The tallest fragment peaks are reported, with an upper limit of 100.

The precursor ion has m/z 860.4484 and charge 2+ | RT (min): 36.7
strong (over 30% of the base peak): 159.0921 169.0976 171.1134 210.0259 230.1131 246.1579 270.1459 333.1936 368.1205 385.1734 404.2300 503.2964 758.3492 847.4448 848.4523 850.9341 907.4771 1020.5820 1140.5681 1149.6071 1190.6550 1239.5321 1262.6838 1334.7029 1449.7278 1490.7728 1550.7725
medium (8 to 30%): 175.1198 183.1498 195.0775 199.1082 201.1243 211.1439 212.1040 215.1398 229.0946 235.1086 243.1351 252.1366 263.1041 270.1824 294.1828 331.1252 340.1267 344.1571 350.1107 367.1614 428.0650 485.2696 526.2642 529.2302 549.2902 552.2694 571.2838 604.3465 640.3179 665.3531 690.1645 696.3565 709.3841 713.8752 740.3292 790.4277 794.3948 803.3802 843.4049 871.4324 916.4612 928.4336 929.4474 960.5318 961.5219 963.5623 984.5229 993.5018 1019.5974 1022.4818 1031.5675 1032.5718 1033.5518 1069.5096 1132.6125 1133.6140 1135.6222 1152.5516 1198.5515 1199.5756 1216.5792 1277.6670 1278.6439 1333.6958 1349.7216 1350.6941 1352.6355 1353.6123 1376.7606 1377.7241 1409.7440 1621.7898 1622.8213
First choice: TQNNLEILELEEFK 90%
Modified residues: none; Elemental formula: C76H122N18O27; Calculated monoisotopic mass: 1718.8727 Da; Measured neutral mass: 1718.882 Da; Stretches of unproven order: T1-Q2, E6-I7, F13-K14
Peaks accounted for:
294.1828,y2
552.2694,y4
665.3531,y5
794.3948,y6
907.4771,y7
1149.6071,y9
1262.6838,y10
1490.7728,y12
230.1131,b2
344.1571,b3
571.2838,b5
212.1040,b2-H2O

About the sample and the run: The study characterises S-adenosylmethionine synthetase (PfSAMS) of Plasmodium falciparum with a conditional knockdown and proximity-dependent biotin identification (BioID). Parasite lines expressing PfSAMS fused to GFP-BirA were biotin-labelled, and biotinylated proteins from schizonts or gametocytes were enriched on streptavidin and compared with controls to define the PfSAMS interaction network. Recorded for this sample: organism: Plasmodium falciparum; strain: NF54; extract: streptavidin pull-down of biotinylated proteins; method: nanoLC-MS/MS Orbitrap Exploris 480 DDA positive mode. Proteolysis was carried out with trypsin. Precursors were fragmented using HCD.